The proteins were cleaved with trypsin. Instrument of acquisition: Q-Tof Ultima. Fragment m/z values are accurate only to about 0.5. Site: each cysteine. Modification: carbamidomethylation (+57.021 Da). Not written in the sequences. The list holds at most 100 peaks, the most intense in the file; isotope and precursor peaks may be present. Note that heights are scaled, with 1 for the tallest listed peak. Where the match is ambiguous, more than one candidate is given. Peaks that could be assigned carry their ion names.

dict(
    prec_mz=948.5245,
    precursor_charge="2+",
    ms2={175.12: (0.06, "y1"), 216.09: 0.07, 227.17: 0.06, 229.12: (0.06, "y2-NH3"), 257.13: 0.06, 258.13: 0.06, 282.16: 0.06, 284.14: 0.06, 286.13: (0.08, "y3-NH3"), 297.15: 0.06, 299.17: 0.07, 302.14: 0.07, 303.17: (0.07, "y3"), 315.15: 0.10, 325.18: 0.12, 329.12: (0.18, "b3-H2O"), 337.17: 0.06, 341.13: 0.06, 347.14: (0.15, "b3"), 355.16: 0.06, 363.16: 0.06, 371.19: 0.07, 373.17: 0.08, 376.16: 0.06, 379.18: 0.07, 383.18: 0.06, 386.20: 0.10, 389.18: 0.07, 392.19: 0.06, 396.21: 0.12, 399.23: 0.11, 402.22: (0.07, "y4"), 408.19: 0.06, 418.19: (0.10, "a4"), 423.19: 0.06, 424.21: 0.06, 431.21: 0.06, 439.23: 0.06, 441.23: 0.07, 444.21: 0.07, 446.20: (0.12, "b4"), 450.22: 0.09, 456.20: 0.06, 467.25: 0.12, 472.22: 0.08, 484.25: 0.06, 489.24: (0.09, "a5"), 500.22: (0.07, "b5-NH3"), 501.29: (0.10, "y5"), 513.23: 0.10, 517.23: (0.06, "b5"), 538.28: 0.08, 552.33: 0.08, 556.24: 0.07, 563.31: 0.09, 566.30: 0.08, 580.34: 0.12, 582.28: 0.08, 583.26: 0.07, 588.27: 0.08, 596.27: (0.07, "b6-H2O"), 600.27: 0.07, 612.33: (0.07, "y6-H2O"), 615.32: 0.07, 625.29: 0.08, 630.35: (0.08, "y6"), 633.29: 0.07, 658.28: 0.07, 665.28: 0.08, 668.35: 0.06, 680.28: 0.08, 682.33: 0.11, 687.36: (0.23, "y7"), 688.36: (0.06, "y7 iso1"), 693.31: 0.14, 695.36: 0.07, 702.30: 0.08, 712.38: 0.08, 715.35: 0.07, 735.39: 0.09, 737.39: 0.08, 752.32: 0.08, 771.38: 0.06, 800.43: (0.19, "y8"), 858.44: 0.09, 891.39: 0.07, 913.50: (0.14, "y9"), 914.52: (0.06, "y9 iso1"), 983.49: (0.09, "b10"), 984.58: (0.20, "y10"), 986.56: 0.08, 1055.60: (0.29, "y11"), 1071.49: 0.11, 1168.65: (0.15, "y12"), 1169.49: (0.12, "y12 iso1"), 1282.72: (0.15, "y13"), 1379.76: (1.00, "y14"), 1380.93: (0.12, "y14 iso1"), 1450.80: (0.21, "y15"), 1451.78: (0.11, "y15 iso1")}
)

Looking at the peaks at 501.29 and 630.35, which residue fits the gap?
The gap equals 129.06 and corresponds to glutamate (E), which has a residue mass of 129.04.

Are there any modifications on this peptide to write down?
No, nothing to report.

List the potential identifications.
MSQVAPNLAALIGEVVGAR [very strong, 99%]

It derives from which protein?
Nucleolar protein 56 (NOP56, A0A671U415), residues 290 to 308.

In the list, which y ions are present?
y1, y3, y4, y5, y6, y7, y8, y9, y10, y11, y12, y13, y14 and y15.